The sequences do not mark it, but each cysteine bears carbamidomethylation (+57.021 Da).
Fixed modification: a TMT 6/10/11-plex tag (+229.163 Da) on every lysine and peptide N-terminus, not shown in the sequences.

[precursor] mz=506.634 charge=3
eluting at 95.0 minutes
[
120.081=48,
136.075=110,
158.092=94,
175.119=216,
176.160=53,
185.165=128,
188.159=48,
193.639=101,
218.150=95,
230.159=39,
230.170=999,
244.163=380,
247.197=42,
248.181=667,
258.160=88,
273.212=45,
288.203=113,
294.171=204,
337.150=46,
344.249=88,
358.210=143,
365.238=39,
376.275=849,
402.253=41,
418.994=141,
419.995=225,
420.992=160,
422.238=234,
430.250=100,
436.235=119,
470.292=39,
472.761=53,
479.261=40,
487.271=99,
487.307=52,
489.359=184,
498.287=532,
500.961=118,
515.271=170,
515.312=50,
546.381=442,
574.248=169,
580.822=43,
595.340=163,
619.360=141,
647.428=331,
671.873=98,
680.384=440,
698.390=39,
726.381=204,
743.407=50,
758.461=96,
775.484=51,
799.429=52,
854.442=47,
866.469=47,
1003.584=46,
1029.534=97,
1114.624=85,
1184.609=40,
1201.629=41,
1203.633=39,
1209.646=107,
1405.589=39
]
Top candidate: REPMQTGIK (99%)
Monoisotopic mass: 1516.8801 Da | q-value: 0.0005 | From protein: ATP synthase F(1) complex subunit alpha, mitochondrial (ATP5F1A, P25705) | Location: 186-194 | Taxon: Homo sapiens | Termini: one end was not made by the enzyme
Explained peaks:
230.170 → whole tag
376.275 → y1
498.287 → b2-NH3
546.381 → y3
647.428 → y4
726.381 → b4-NH3
489.359 → y2
515.271 → b7^2
595.340 → b3-NH3
436.235 → b5^2
500.961 → precursor-NH3^3
193.639 → b1^2
1029.534 → b7
758.461 → y5-NH3
258.160 → b2^2
775.484 → y5
515.312 → b2
743.407 → b4
854.442 → b5-NH3
1003.584 → y7

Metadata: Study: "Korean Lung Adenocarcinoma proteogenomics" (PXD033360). The material is from Homo sapiens. Cleaved with trypsin. Fragmentation by HCD; spectra measured on Q Exactive.